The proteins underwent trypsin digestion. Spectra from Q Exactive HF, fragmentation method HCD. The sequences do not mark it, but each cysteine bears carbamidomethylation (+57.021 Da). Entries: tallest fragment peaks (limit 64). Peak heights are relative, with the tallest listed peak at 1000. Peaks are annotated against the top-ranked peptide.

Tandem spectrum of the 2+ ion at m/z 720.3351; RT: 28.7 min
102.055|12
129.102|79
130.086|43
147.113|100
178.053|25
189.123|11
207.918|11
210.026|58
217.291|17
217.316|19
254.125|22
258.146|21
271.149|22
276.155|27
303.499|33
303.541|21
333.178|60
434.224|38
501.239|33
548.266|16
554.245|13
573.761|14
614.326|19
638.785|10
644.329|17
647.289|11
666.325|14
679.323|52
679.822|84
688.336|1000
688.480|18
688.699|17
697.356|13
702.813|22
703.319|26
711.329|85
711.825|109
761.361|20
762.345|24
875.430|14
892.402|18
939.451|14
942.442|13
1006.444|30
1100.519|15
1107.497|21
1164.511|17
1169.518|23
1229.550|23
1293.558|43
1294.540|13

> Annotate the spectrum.
102.06 immonium E
129.10 y1-H2O
130.09 y1-NH3
147.11 y1
254.13 b2-NH3
258.15 y2-H2O
271.15 b2
276.16 y2
333.18 y3
434.22 y4
501.24 b4
548.27 y5
554.25 b9^2
573.76 b10-H2O^2
614.33 b5
647.29 b11^2
688.34 prec-CH4SO^2
711.33 prec-H2O^2
711.83 prec-NH3^2
761.36 b6
762.35 y7-CH4SO
875.43 y8-CH4SO
892.40 b7
942.44 b8-CH4SO
1006.44 b8
1100.52 b10-CH4SO
1107.50 b9
1164.51 b10
1169.52 y10
1229.55 b11-CH4SO
1293.56 b11

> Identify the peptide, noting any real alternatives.
NRTELM(ox)MNTGEK (fairly confident)

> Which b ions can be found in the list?
b2, b4, b5, b6, b7, b8, b9, b10 and b11.

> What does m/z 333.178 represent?
m/z 333.178 corresponds to y3, i.e. the last 3 residues (GEK), charge 1+.